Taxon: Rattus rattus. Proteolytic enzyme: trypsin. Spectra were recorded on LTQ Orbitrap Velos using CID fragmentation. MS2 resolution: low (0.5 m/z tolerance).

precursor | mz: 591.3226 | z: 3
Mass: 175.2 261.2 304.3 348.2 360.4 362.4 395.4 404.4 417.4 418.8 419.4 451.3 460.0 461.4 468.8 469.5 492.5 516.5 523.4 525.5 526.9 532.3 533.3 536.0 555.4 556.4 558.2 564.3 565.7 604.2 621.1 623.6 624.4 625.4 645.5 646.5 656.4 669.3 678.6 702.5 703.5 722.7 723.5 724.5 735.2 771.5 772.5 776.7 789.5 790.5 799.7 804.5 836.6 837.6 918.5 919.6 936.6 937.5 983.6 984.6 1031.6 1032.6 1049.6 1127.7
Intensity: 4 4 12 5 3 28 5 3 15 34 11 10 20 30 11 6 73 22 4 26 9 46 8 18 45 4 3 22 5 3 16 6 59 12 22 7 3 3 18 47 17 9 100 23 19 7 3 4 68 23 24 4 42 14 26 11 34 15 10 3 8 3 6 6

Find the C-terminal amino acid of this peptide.
The residue is arginine (R).

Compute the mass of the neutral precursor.
1770.946 Da = 3 × (m/z − 1.00728).

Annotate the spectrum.
175.2 = y1 +R | 304.3 = y2 +E | 417.4 = y3 +L | 532.3 = y4 +D | 645.5 = y5 +L | 702.5 = y6 +G | 789.5 = y7 +S | 395.4 = y7 2+ | 936.6 = y8 +M(+15.99) | 468.8 = y8 2+ | 1049.6 = y9 +L | 525.5 = y9 2+ | 656.4 = y11 2+ +YV | 362.4 = b1 +(+304.21)-G | 461.4 = b2 +V | 624.4 = b3 +Y | 723.5 = b4 +V | 836.6 = b5 +L | 983.6 = b6 +M(+15.99) | 492.5 = b6 2+ | 536.0 = b7 2+ +S | 1127.7 = b8 +G | 564.3 = b8 2+ | 621.1 = b9 2+ +L | 678.6 = b10 2+ +D | 735.2 = b11 2+ +L | 799.7 = b12 2+ +E | 771.5 = y7-H2O | 918.5 = y8-H2O | 460.0 = y8-H2O 2+ | 1031.6 = y9-H2O | 516.5 = y9-H2O 2+ | 526.9 = b7-H2O 2+ | 555.4 = b8-H2O 2+ | 533.3 = y4 13C | 625.4 = b3 13C | 646.5 = y5 13C | 703.5 = y6 13C | 724.5 = b4 13C | 790.5 = y7 13C | 837.6 = b5 13C | 919.6 = y8-H2O 13C | 937.5 = y8 13C | 984.6 = b6 13C

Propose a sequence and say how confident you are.
(+304.21)-GVYVLM(+15.99)SGLDLER
Match confidence: 99%

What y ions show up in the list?
y1, y2, y3, y4, y5, y6, y7, y8, y9 and y11.